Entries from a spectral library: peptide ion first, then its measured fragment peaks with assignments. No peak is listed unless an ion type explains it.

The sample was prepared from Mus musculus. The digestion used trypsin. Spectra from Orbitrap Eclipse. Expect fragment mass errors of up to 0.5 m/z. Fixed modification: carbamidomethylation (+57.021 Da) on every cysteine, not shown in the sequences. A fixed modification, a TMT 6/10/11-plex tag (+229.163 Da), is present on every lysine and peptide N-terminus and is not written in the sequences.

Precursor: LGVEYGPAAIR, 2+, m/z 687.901
- 271.20[168] y2-NH3
- 315.30[438] a1
- 342.25[122] y3-NH3
- 343.31[468] b1
- 400.34[411] b2
- 471.36[233] a3
- 499.57[496] b3
- 510.42[123] y5-NH3
- 584.44[232] y6
- 600.48[120] a4
- 628.45[695] b4
- 678.97[108] p-H2O++
- 747.61[661] y7
- 763.48[126] a5
- 791.43[290] b5
- 830.45[131] b6-H2O
- 848.50[902] b6
- 849.54[125] b6 iso1
- 876.52[297] y8
- 975.53[149] y9
- 988.57[162] a8
- 1016.56[369] b8
- 1032.51[1000] y10
- 1033.40[190] y10 iso1
- 1087.62[445] b9
- 1200.64[241] b10
Probability correct: 99%

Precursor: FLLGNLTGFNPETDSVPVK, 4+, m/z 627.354
- 286.78[271] y3++
- 376.29[438] y1
- 475.37[216] y2
- 490.37[168] b2
- 572.44[1000] y3
- 603.46[151] b3
- 604.43[56] b3 iso1
- 645.13[101] b10-H2O++
- 660.49[163] b4
- 746.52[56] a5
- 774.47[432] b5
- 775.48[215] b5 iso1
- 887.56[111] b6
- 888.55[59] b6 iso1
- 988.66[57] b7
- 1045.60[71] b8
- 1046.60[59] b8 iso1
- 1192.66[52] b9
- 1306.73[87] b10
Probability correct: 99%

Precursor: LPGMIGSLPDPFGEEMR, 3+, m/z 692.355
- 306.22[123] y2
- 343.25[256] b1
- 399.71[71] b6++
- 433.33[186] y7++
- 497.34[164] b3
- 600.46[121] a4
- 621.32[133] y5
- 628.38[751] b4
- 629.44[160] b4 iso1
- 741.46[118] b5
- 768.45[116] y6
- 798.41[146] b6
- 847.35[138] y7-H2O
- 865.38[1000] y7
- 866.34[371] y7 iso1
- 885.53[297] b7
- 980.50[68] y8
- 998.62[52] b8
- 1077.47[434] y9
- 1078.53[168] y9 iso1
Probability correct: 99%